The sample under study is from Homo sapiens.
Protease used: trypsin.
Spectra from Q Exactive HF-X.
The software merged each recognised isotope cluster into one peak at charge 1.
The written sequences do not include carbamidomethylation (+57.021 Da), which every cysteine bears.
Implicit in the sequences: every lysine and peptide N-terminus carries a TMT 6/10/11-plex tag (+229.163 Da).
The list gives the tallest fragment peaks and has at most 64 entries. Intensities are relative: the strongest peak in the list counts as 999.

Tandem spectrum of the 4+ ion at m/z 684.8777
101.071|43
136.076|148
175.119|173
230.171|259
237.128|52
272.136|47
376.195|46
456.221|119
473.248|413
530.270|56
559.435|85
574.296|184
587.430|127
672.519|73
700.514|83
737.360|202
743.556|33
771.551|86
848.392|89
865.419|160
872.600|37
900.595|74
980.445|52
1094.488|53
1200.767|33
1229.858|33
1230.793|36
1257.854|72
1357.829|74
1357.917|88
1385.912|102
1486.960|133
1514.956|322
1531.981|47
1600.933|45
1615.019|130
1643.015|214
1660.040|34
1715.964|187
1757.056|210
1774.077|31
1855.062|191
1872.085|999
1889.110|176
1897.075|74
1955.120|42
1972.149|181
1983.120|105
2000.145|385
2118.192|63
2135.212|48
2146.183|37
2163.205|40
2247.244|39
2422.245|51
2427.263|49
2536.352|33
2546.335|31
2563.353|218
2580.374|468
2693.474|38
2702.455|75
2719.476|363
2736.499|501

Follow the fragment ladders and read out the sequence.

Neutral precursor mass: 2735.482 Da, from m/z 684.8777 at charge 4+.

y ladder as read from the C-terminus, with water plus a proton (19.018) as the base:
y1 175.119: +156.101 = R
y3 376.195: +201.076 = possibly N + S
y4 473.248: +97.053 = P
y5 574.296: +101.048 = T
y6 737.360: +163.064 = Y
y7 865.419: +128.059 = Q
y8 980.445: +115.026 = D
y9 1094.488: +114.043 = N
Going from the last y ion to the whole peptide (MH+): 1642.00 = an unread stretch

b series (read from the N-terminus; start 1.007, a proton):
b1 587.430: +586.423 = K(+229.16) with the terminal +229.16
b2 700.514: +113.084 = L/I
b3 771.551: +71.037 = A
b4 900.595: +129.044 = E
b5 1257.854: +357.259 = K(+229.16)
b6 1385.912: +128.058 = Q
b7 1514.956: +129.044 = E
b8 1643.015: +128.059 = Q
b9 1757.056: +114.041 = N
b10 1872.085: +115.029 = D
b11 2000.145: +128.060 = Q
b12 2163.205: +163.060 = Y

What the steps support is KLAEKQEQNDQYTP[gap 201.076]R; they leave the rest open. L stands for leucine or isoleucine, which have the same mass.

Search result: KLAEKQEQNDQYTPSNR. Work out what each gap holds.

The gap of 201.076 is SN, calculated 201.075.
Its calculated mass is 2735.481 Da, and the precursor gives 2735.482.

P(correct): 0.99
Marked peaks: 101.071 [imm Q] | 136.076 [imm Y] | 175.119 [y1] | 230.171 [cleaved tag] | 237.128 [y4++] | 272.136 [y2-NH3] | 376.195 [y3] | 456.221 [y4-NH3] | 473.248 [y4] | 559.435 [a1] | 574.296 [y5] | 587.430 [b1] | 672.519 [a2] | 700.514 [b2] | 737.360 [y6] | 743.556 [a3] | 771.551 [b3] | 848.392 [y7-NH3] | 865.419 [y7] | 872.600 [a4] | 900.595 [b4] | 980.445 [y8] | 1094.488 [y9] | 1229.858 [a5] | 1257.854 [b5] | 1357.917 [a6] | 1385.912 [b6] | 1486.960 [a7] | 1514.956 [b7] | 1615.019 [a8] | 1643.015 [b8] | 1757.056 [b9] | 1855.062 [b10-NH3] | 1872.085 [b10] | 1972.149 [a11] | 1983.120 [b11-NH3] | 2000.145 [b11] | 2135.212 [a12] | 2146.183 [b12-NH3] | 2163.205 [b12] | 2247.244 [b13-NH3] | 2736.499 [p]